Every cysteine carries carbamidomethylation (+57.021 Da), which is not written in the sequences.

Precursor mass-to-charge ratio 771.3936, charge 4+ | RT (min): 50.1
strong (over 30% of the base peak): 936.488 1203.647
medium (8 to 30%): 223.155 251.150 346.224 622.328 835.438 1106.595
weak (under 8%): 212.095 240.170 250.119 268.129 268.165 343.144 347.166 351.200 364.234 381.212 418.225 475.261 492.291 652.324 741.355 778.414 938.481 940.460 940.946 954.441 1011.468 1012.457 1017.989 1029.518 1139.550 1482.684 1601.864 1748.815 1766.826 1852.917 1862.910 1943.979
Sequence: HIIQCTGGSGKPNMPTSIPGITGGVFKGDR
Estimated probability: 0.99
Mods: only the fixed ones
Chemical formula: C132H216N40O41S2
Mass error: -1.1 ppm
Explained intensity: 86%
Backbone bonds with an ion: 17 of 29
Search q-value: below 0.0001
Species: Sordaria macrospora
Measured neutral mass: 3081.545 Da
Order taken from the database: H1-I2, T6-S9, P12-M14, P15-S17, G20-I21, G24-V25, G28-R30
Peak labels:
223.155 a2
251.150 b2
268.165 int. IPG
343.144 int. PNM
346.224 b3-18
347.166 y3
364.234 b3
418.225 y8^2+
475.261 y4
492.291 b4
622.328 y5
652.324 b5
741.355 b14^2+
778.414 y7
835.438 y8
936.488 y9
940.460 b18^2+
954.441 b9
1011.468 b10
1106.595 y11
1139.550 b11
1203.647 y12
1601.864 y16
1748.815 b17-18
1766.826 b17
1862.910 b18-17
1943.979 y19

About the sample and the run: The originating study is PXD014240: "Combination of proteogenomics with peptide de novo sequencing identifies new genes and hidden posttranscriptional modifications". Sample source (organism): Sordaria macrospora. Protease for the digest: trypsin.